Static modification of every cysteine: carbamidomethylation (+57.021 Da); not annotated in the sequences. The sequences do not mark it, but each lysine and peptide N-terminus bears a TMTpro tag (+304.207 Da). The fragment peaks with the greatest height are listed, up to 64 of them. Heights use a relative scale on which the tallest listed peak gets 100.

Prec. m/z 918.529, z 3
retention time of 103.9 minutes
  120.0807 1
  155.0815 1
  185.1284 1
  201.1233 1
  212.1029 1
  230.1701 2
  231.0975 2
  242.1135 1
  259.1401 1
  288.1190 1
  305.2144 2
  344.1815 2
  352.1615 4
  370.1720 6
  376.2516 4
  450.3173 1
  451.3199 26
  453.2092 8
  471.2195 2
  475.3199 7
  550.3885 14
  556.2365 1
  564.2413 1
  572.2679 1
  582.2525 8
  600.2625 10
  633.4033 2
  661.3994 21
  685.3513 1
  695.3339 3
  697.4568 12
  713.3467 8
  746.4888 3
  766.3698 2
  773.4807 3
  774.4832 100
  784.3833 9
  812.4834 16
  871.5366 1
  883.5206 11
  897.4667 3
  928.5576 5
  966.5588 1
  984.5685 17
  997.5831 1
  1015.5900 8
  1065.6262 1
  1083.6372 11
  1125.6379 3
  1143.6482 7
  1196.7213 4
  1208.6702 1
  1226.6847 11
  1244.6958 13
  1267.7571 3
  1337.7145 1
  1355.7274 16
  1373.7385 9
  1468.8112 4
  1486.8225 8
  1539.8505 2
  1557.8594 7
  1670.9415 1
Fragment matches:
| m/z | ion |
|---|---|
| 451.32 | y1 |
| 550.39 | y2 |
| 697.46 | y3 |
| 812.48 | y4 |
| 883.52 | y5 |
| 984.57 | y6 |
| 1083.64 | y7 |
| 1196.72 | y8 |
| 1267.76 | y9 |
| 376.25 | b1 |
| 475.32 | b2 |
| 661.40 | b3 |
| 774.48 | b4 |
| 871.54 | b5 |
| 928.56 | b6 |
| 1015.59 | b7 |
| 1143.65 | b8 |
| 1244.70 | b9 |
| 1373.74 | b10 |
| 1486.82 | b11 |
| 1557.86 | b12 |
| 1670.94 | b13 |
| 966.56 | y6-18 |
| 1065.63 | y7-18 |
| 997.58 | b7-18 |
| 1125.64 | b8-18 |
| 1226.68 | b9-18 |
| 1355.73 | b10-18 |
| 1468.81 | b11-18 |
| 1539.85 | b12-18 |
| 633.40 | a3 |
| 746.49 | a4 |
| 155.08 | int. PG |
| 185.13 | int. LA |
| 201.12 | int. VT |
| 231.10 | int. TE |
| 242.11 | int. PGS |
| 288.12 | int. TAD |
| 344.18 | int. TEL |
| 370.17 | int. PGSQ |
| 471.22 | int. PGSQT |
| 600.26 | int. PGSQTE |
| 120.08 | F immonium |
| 305.21 | whole tag |
Peptide: AVWLPGSQTELAIVTADFVK
Posterior probability: 99%
Monoisotopic mass: 2752.5660 Da
Matched intensity: 86%
Order not shown by the fragments: none

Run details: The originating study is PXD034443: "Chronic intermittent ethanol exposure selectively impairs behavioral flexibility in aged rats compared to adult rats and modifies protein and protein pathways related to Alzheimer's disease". Source organism: Rattus norvegicus. The sample: material: hippocampus; time: young adult (8 weeks old at start); tmt mix: ethanol gavage and water gavage rats; fraction: 12. Proteolytic enzyme: trypsin. Measured on Q Exactive HF.